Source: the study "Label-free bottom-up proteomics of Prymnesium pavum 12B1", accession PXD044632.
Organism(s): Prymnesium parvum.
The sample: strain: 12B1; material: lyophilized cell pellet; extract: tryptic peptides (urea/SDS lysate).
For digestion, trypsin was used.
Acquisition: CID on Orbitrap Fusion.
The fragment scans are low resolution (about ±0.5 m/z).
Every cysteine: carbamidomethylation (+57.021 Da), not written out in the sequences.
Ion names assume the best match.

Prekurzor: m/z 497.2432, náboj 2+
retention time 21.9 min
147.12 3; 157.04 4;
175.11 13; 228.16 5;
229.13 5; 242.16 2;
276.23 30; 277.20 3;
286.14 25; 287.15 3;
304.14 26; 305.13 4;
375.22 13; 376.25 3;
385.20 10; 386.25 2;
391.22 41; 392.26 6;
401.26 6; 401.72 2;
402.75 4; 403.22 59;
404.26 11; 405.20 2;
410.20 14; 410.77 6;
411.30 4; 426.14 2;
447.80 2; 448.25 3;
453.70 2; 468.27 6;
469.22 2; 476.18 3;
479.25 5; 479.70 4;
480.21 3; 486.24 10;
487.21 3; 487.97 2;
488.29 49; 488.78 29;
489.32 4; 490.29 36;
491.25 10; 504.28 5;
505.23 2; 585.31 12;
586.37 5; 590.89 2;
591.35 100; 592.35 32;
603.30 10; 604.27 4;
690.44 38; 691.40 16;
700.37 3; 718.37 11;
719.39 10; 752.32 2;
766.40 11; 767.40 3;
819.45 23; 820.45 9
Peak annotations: y2 276.23, y3 391.22, y4 490.29, y5 591.35, y6 690.44, y7^2+ 410.20, b3 304.14, b4 403.22, b5 504.28, b6 603.30, b7 718.37, b3-H2O 286.14, b4-H2O 385.20, b5-H2O 486.24, b6-H2O 585.31, b7-H2O 700.37, a2 147.12, a4 375.22, b2 or y1 175.11, y7 or b8 819.45, prec-H2O^2+ 488.29, b4-H2O iso1 386.25, y3 iso1 392.26, b4 iso1 404.26, b5-H2O iso1 487.21, y4 iso1 491.25, b5 iso1 505.23, b6-H2O iso1 586.37, y5 iso1 592.35, b6 iso1 604.27, y6 iso1 691.40
Possible sequences:
  SSEVTVDTR 0.99
Calculated monoisotopic mass: 992.4775 Da; Precursor error: -5.6 ppm; Intensity explained: 79%; Cleavages seen: 6 of 8; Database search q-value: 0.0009; Organism: Prymnesium parvum; Order taken from the database: T8-R9